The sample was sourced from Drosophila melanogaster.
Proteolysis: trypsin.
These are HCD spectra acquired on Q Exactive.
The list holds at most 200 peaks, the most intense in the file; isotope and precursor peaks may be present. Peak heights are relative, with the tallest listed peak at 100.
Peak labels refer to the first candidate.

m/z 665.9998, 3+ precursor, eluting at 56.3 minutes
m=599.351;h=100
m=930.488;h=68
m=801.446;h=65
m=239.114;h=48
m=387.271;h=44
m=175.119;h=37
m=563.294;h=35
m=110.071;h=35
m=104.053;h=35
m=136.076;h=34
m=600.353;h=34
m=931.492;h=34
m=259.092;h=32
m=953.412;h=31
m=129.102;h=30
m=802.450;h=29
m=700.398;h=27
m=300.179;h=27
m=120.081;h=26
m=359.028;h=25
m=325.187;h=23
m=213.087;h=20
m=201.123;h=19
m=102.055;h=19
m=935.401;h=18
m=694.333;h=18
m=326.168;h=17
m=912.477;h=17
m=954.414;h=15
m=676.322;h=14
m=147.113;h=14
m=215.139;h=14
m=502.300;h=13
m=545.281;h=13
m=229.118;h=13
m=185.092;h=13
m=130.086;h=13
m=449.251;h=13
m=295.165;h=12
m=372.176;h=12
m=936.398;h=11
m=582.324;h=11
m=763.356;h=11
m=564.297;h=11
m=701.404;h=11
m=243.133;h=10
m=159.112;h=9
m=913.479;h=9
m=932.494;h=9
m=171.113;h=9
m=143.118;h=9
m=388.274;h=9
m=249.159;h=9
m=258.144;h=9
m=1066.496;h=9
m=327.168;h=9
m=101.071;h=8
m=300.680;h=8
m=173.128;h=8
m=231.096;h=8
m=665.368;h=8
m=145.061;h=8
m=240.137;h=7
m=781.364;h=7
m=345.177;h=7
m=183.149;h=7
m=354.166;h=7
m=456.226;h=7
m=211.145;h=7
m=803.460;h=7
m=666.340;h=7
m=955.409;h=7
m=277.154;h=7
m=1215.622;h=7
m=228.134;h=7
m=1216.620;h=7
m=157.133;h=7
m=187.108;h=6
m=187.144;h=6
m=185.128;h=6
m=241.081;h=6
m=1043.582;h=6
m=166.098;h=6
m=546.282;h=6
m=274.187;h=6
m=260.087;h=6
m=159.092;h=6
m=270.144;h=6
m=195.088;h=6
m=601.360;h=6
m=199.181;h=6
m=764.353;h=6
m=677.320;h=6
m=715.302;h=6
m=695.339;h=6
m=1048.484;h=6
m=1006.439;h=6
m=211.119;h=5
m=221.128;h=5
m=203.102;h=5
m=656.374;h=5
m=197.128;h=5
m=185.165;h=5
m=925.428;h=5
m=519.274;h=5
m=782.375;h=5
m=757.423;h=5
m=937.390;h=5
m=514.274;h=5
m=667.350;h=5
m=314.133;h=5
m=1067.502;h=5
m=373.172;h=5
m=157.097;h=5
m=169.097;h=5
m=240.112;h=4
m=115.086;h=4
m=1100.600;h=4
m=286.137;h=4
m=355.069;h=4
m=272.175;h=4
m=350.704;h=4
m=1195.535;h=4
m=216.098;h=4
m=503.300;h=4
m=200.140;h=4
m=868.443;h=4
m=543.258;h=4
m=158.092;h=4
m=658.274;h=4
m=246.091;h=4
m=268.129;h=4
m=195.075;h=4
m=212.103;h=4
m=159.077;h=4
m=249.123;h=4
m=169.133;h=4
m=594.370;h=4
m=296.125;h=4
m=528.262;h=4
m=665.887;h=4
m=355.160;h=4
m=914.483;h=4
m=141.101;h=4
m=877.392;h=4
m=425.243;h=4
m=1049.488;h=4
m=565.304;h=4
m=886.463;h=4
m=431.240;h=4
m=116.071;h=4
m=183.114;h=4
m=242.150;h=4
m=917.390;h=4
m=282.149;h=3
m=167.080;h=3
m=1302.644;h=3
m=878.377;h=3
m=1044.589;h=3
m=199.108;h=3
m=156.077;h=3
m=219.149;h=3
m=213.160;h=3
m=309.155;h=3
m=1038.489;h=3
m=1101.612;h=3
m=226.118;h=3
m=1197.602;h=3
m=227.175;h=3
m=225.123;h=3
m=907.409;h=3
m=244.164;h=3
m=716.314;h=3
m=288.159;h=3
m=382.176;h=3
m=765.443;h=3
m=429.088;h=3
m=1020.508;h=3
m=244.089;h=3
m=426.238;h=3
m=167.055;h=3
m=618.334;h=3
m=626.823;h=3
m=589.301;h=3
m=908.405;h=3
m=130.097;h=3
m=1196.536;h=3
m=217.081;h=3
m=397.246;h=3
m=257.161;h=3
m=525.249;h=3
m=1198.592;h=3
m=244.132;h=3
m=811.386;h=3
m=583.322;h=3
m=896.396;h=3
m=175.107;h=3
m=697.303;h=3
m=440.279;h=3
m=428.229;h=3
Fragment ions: y1 +R at 175.119; y2 +V at 274.187; y3 +L at 387.271; y4 +D at 502.300; y5 +P at 599.351; y5++ at 300.179; y6 +T at 700.398; y6++ at 350.704; y7 +T at 801.446; y8 +E at 930.488; y9 +I at 1043.582; y10 +G at 1100.600; y11 +N[Deamidated] at 1215.622; y12 +S at 1302.644; b2 +HT at 239.114; b4 +PL at 449.251; b5 +N at 563.294; b5++ at 282.149; b6 +M at 694.333; b7 +S at 781.364; b8 +N[Deamidated] at 896.396; b9 +G at 953.412; b10 +I at 1066.496; b11 +E at 1195.535; y1-NH3 at 158.092; y2-NH3 at 257.161; y5-NH3 at 582.324; y8-H2O at 912.477; y11-H2O at 1197.602; b4-H2O at 431.240; b5-H2O at 545.281; b6-H2O at 676.322; b7-H2O at 763.356; b8-H2O at 878.377; b9-H2O at 935.401; b10-H2O at 1048.484; a2 at 211.119; a6 at 666.340; internal GI-CO at 143.118; internal GI at 171.113; internal TT-CO at 175.107; internal PL-CO at 183.149; internal PD-CO at 185.092; internal LV-CO at 185.165; internal TP at 199.108; internal LN-CO at 200.140; internal DL-CO at 201.123; internal TT at 203.102; internal PL at 211.145; internal PD at 213.087; internal LV at 213.160; internal IE-CO at 215.139; internal IE-H2O at 225.123; internal LN at 228.134; internal DL at 229.118; internal ET at 231.096; internal IE at 243.133; internal NM at 246.091; internal SN[Deamidated]G at 260.087; internal N[Deamidated]GI at 286.137; internal TPD-H2O at 296.125; internal TPD at 314.133; internal PLN at 325.187; internal PDL at 326.168; internal SN[Deamidated]GI at 373.172; internal PLNM at 456.226; internal PLNMS at 543.258; immonium E at 102.055; immonium M at 104.053; immonium H at 110.071; y5++ iso1 at 300.680; y3 iso1 at 388.274; y4 iso1 at 503.300; b5-H2O iso1 at 546.282; b5 iso1 at 564.297; b5 iso2 at 565.304; y5-NH3 iso1 at 583.322; y5 iso1 at 600.353; y5 iso2 at 601.360; b6-H2O iso1 at 677.320; b6 iso1 at 695.339; y6 iso1 at 701.404; b7-H2O iso1 at 764.353; y7 iso1 at 802.450; y7 iso2 at 803.460; y8-H2O iso1 at 913.479; y8-H2O iso2 at 914.483; y8 iso1 at 931.492; y8 iso2 at 932.494; b9-H2O iso1 at 936.398; b9 iso1 at 954.414; b9 iso2 at 955.409; y9 iso1 at 1044.589; b10-H2O iso1 at 1049.488; b10 iso1 at 1067.502; y10 iso1 at 1101.612; b11 iso1 at 1196.536; y11 iso1 at 1216.620
Candidate: HTPLNMSN[Deamidated]GIETTPDLVR
Est. probability: 99%
Calculated monoisotopic mass: 1994.9731 Da
Error: +2.2 ppm
Backbone bonds with an ion: 15 of 17
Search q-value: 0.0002